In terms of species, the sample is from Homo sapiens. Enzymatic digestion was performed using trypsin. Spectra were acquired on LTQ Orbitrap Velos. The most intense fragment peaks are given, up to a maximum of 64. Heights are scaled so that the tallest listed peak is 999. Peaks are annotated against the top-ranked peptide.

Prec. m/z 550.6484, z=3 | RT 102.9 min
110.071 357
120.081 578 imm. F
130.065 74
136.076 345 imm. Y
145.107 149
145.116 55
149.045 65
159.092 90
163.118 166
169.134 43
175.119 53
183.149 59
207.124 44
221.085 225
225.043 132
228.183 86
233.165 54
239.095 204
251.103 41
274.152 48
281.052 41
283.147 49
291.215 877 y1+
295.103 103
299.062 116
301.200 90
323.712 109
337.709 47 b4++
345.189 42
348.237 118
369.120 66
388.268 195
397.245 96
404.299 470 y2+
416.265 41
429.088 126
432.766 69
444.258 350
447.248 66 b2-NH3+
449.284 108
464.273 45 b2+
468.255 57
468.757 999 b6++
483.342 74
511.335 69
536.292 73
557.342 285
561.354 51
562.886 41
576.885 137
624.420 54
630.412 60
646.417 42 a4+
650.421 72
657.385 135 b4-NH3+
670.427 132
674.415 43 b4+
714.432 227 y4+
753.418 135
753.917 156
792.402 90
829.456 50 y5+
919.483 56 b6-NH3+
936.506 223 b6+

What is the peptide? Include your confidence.
(itraq4)-YRPLFDYFLK(itraq4) (0.99)